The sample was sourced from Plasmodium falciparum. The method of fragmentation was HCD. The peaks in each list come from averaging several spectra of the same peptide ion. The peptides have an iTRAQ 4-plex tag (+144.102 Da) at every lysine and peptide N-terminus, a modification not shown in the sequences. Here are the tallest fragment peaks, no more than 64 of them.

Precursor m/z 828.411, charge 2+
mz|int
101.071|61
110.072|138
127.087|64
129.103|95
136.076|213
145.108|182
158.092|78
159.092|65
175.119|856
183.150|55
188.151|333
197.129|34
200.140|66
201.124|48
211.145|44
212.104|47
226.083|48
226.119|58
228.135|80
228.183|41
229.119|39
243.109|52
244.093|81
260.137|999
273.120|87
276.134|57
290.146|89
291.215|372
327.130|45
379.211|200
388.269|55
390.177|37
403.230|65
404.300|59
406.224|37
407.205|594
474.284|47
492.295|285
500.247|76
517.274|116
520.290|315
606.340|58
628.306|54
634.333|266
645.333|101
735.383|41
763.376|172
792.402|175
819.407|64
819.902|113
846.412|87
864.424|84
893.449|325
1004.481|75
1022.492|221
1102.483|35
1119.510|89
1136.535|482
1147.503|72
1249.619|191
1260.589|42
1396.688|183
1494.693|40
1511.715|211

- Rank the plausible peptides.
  {"DFLNETFQNIDR": "99%"}

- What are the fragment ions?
  101.071 = imm Q; 145.108 = whole tag; 158.092 = y(1)-NH3; 175.119 = y(1); 200.140 = int. LN-CO; 201.124 = int. ID-CO; 226.083 = int. NE-H2O; 228.135 = int. LN; 229.119 = int. ID; 243.109 = int. QN; 244.093 = int. NE; 260.137 = b(1); 273.120 = y(2)-NH3; 276.134 = int. FQ; 290.146 = y(2); 379.211 = a(2); 390.177 = int. FQN; 403.230 = y(3); 407.205 = b(2); 492.295 = a(3); 500.247 = y(4)-NH3; 517.274 = y(4); 520.290 = b(3); 606.340 = a(4); 628.306 = y(5)-NH3; 634.333 = b(4); 645.333 = y(5); 735.383 = a(5); 763.376 = b(5); 792.402 = y(6); 819.407 = precursor-H2O++; 819.902 = precursor-NH3++; 846.412 = b(6)-H2O; 864.424 = b(6); 893.449 = y(7); 1004.481 = y(8)-H2O; 1022.492 = y(8); 1119.510 = y(9)-NH3; 1136.535 = y(9); 1249.619 = y(10); 1396.688 = y(11)

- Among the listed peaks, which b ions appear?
  b1, b2, b3, b4, b5 and b6.